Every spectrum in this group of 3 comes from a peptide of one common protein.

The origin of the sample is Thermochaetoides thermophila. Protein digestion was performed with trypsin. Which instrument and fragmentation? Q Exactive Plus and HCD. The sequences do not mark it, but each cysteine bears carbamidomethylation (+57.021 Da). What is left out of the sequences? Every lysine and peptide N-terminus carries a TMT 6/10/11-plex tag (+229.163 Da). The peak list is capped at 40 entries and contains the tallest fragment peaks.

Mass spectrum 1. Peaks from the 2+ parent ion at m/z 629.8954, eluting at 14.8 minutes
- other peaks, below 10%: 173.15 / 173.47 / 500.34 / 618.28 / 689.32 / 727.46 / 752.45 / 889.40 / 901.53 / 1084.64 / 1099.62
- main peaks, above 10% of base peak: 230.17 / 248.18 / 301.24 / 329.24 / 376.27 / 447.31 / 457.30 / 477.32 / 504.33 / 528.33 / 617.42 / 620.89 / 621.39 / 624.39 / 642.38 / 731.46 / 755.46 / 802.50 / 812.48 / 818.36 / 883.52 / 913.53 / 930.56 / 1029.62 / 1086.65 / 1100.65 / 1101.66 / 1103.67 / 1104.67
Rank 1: VQANLGAK
P(correct): 99%
Annotation: 230.17: whole tag, 301.24: a1, 329.24: b1, 376.27: y1, 447.31: y2, 457.30: b2, 500.34: a3, 504.33: y3, 528.33: b3, 617.42: y4, 620.89: precursor-H2O++, 621.39: precursor-NH3++, 642.38: b4, 727.46: a5, 731.46: y5, 755.46: b5, 802.50: y6, 812.48: b6, 883.52: b7, 913.53: y7-NH3, 930.56: y7

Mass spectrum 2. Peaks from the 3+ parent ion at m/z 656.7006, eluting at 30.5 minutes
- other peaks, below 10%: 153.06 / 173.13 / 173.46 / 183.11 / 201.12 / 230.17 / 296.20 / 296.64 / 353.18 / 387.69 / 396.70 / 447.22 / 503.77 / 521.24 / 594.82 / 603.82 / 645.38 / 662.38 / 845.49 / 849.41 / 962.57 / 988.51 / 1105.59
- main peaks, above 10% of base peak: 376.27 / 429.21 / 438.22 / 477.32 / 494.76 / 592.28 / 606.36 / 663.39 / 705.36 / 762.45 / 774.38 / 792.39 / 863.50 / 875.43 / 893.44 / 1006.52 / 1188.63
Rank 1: CMALSTLVTVGETK
P(correct): 99%
Annotation: 173.13: int. LS-CO, 183.11: int. LS-H2O, 201.12: int. LS, 230.17: whole tag, 376.27: y1, 477.32: y2, 521.24: b2, 592.28: b3, 606.36: y3, 645.38: y4-H2O, 663.39: y4, 705.36: b4, 762.45: y5, 774.38: b5-H2O, 792.39: b5, 845.49: y6-H2O, 863.50: y6, 875.43: b6-H2O, 893.44: b6, 962.57: y7, 988.51: b7-H2O, 1006.52: b7, 1105.59: b8, 1188.63: b9-H2O

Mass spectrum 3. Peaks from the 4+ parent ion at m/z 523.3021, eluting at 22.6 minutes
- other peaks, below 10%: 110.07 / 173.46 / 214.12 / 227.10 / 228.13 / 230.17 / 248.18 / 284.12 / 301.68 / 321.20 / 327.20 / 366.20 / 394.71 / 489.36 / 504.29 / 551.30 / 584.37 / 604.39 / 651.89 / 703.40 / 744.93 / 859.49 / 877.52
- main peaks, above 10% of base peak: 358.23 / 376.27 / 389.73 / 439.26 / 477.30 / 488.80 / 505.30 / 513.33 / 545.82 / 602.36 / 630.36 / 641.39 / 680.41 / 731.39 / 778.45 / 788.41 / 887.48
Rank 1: AGFPEGVINVVHGAHK
P(correct): 99%
Annotation: 110.07: immonium H, 214.12: int. NV, 227.10: int. PE, 228.13: int. IN, 230.17: whole tag, 284.12: int. PEG, 321.20: y4++, 327.20: int. VIN, 358.23: b2, 376.27: y1, 389.73: y5++, 439.26: y6++, 477.30: a3, 488.80: y7++, 505.30: b3, 513.33: y2, 545.82: y8++, 584.37: y3, 641.39: y4, 651.89: y10++, 680.41: y11++, 703.40: a5, 731.39: b5, 744.93: y12++, 778.45: y5, 788.41: b6, 859.49: a7, 877.52: y6, 887.48: b7

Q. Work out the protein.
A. methylmalonate-semialdehyde dehydrogenase (CoA acylating) (CTHT_0053600, G0SBH5, Chaetomium thermophilum).

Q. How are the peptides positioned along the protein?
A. AGFPEGVINVVHGAHK (281-296), VQANLGAK (333-340), CMALSTLVTVGETK (370-383).

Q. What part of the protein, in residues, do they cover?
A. 6% of the sequence (38 out of 589 residues).